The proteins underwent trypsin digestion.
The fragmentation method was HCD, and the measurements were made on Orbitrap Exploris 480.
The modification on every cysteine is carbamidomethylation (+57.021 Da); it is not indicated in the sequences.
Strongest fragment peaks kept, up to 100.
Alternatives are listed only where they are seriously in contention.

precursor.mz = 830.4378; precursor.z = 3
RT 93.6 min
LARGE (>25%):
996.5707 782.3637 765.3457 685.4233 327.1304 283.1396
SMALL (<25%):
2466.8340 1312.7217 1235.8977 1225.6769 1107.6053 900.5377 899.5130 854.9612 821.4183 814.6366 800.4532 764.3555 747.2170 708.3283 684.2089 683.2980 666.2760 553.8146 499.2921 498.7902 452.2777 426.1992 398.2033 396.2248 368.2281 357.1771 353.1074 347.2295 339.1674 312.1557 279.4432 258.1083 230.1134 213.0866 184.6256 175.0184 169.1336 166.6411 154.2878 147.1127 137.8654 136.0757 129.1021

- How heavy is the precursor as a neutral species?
  M = (m/z − 1.00728) × 3 = 2488.292 Da.

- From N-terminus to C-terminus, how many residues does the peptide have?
  Length: 23 residues.

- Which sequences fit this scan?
  QEVPDNVPANLSTQPVDPLQSLK (confidence 99%)

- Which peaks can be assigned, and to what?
  129.10: y1-H2O; 147.11: y1; 213.09: internal PD; 230.11: a2; 258.11: b2; 283.14: internal PAN; 312.16: internal VPD; 327.13: internal PDN; 339.17: b3-H2O; 347.23: y3; 357.18: b3; 396.22: internal PANL; 426.20: internal VPDN; 498.79: y9++; 499.29: y9++ 13C; 553.81: y10-H2O++; 666.28: b6-NH3; 683.30: b6; 685.42: y6; 764.36: b7-H2O; 765.35: b7-NH3; 782.36: b7; 800.45: y7; 899.51: y8; 996.57: y9; 1107.61: y10-NH3; 1225.68: y11; 1312.72: y12

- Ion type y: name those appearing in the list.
  y1, y3, y6, y7, y8, y9, y11 and y12.

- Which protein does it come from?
  Arginine-glutamic acid dipeptide repeats protein (LOC113502148, A0A7E5WF69), residues 869 to 891.

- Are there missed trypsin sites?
  The peptide contains none.